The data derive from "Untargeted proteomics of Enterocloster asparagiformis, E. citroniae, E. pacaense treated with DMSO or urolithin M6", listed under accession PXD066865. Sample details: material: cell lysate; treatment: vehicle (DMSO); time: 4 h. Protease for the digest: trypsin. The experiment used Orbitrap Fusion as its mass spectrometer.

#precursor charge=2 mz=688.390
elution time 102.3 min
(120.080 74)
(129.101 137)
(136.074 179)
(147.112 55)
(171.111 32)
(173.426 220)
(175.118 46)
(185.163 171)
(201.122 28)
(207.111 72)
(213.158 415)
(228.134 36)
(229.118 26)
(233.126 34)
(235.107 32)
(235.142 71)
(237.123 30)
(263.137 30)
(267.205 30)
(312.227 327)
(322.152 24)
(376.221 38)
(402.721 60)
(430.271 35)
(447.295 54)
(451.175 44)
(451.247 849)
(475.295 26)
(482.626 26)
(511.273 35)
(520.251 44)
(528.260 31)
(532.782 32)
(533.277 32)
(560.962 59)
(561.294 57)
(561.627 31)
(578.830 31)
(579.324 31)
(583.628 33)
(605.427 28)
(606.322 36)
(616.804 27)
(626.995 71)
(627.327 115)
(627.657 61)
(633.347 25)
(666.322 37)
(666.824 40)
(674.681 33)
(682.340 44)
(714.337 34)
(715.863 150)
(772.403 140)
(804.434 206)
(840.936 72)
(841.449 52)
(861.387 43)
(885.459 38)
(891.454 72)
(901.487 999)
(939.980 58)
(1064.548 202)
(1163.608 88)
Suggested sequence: LVVYPPTGVQFR
Confidence in the match: good, 90%
Alternatives: n/a
Modifications: none
Calculated monoisotopic mass: 1374.7660 Da
Bonds covered: 5 of 11
Protein match: Glutamate synthase subunit alpha (WMQ36_26490, A0ABV1DDS3)
Species: Enterocloster hominis
Order not fixed by the main ion series: L1-V2, P6-F11
What each peak is:
Imm-F	120.080
Imm-Y	136.074
y1	175.118
a2	185.163
b2	213.158
internal VQ	228.134
internal VY-CO	235.142
internal VY	263.137
b3	312.227
y7²⁺	402.721
a4	447.295
y8²⁺	451.247
b4	475.295
y9²⁺	532.782
y7	804.434
y8	901.487
y9	1064.548
y10	1163.608